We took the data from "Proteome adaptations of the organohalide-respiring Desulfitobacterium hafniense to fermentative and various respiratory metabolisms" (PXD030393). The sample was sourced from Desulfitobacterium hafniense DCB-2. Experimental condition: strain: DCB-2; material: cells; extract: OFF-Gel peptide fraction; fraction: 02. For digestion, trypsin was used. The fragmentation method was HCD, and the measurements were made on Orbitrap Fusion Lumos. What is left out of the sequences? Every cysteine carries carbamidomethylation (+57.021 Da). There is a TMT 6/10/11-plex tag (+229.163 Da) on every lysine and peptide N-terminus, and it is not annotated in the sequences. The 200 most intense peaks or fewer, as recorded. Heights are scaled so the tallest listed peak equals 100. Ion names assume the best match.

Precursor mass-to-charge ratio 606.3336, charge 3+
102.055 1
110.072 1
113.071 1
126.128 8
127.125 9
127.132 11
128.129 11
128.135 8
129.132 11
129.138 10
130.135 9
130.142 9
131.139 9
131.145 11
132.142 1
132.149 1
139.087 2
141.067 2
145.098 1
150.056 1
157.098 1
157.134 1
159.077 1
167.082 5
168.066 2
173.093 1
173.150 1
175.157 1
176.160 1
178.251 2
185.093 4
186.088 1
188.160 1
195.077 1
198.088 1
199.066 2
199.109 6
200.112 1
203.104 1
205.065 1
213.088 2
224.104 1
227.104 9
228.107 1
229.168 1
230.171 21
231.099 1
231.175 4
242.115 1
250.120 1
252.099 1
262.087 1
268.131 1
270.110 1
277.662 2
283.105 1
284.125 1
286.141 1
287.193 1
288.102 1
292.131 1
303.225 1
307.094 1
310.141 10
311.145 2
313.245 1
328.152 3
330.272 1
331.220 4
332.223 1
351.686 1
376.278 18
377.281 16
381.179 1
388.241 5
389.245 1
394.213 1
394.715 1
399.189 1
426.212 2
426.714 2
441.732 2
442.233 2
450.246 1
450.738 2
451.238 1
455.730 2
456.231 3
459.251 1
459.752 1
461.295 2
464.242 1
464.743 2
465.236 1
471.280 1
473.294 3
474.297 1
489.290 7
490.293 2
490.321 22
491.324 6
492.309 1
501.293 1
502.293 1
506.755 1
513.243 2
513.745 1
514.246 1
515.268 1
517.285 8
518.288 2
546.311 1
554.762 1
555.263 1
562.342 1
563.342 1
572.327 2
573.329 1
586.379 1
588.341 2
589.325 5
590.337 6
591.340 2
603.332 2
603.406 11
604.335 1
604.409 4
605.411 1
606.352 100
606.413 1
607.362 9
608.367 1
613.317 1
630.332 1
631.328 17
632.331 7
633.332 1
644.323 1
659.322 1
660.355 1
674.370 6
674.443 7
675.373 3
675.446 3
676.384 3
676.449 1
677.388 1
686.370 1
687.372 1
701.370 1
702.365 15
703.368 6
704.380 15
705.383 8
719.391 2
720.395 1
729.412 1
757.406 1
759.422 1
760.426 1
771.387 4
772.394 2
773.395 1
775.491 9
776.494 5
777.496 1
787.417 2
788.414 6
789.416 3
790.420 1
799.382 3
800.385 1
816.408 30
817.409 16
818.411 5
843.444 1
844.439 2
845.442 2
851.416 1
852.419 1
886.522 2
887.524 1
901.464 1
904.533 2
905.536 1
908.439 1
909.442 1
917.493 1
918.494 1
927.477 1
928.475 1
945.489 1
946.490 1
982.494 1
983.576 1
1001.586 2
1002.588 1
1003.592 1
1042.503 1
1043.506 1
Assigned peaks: y1 +K = 376.278, y2 +N = 490.321, y3 +L = 603.406, y4 +A = 674.443, y5 +T = 775.491, y6 +Q(+0.98) = 904.533, y7 +P = 1001.586, y7²⁺ = 501.293, b1 +T = 331.220, b2 +G = 388.241, b3 +E = 517.285, b4 +N = 631.328, b5 +A = 702.365, b6 +N = 816.408, b8 +PQ(+0.98) = 1042.503, y2-NH3 = 473.294, y3-NH3 = 586.379, y6-H2O = 886.522, y7-H2O = 983.576, b4-H2O = 613.317, b6-NH3 = 799.382, a1 = 303.225, a3 = 489.290, a4 = 603.332, a5 = 674.370, a6 = 788.414, int. TA-CO = 145.098, int. TA = 173.093, int. NA = 186.088, int. PQ(+0.98)-CO = 199.109, int. Q(+0.98)T-CO = 203.104, int. Q(+0.98)T-H2O = 213.088, int. PQ(+0.98) = 227.104, int. Q(+0.98)T = 231.099, int. PQ(+0.98)T-H2O = 310.141, int. PQ(+0.98)T = 328.152, int. PQ(+0.98)TA = 399.189, immonium E = 102.055, cleaved tag = 230.171, reporter ion = 126.128, reporter ion = 127.125, reporter ion = 127.132, reporter ion = 128.129, reporter ion = 128.135, reporter ion = 129.132, reporter ion = 129.138, reporter ion = 130.135, reporter ion = 130.142, reporter ion = 131.139, reporter ion = 131.145, reporter ion M+1 = 132.142, reporter ion M+1 = 132.149, int. PQ(+0.98)-CO M+1 = 200.112, int. PQ(+0.98) M+1 = 228.107, cleaved tag M+1 = 231.175, int. PQ(+0.98)T-H2O M+1 = 311.145, b1 M+1 = 332.223, b2 M+1 = 389.245, y2-NH3 M+1 = 474.297, a3 M+1 = 490.293, y2 M+1 = 491.324, b3 M+1 = 518.288, a4 M+1 = 604.335, y3 M+1 = 604.409, y3 M+2 = 605.411, b4 M+1 = 632.331, b4 M+2 = 633.332, a5 M+1 = 675.373, y4 M+1 = 675.446, y4 M+2 = 676.449, b5 M+1 = 703.368, y5 M+1 = 776.494, y5 M+2 = 777.496, a6 M+1 = 789.416, a6 M+2 = 790.420, b6-NH3 M+1 = 800.385, b6 M+1 = 817.409, b6 M+2 = 818.411, y6-H2O M+1 = 887.524, y6 M+1 = 905.536, y7 M+1 = 1002.588, y7 M+2 = 1003.592, b8 M+1 = 1043.506
Suggested sequence: TGENANPQ(+0.98)TALNK
Match probability: 99%
Mods: deamidation on Q8 | Chemical formula: C71[13C]8H131N19[15N]2O27 | Calculated monoisotopic mass: 1815.9732 Da | Precursor error: +3.2 ppm | Share of listed intensity explained: 59% | Backbone bonds with an ion: 12 of 12 | Protein: Putative K(+)-stimulated pyrophosphate-energized sodium pump (hppA, B8FXV7) | Residues the ladder does not order: none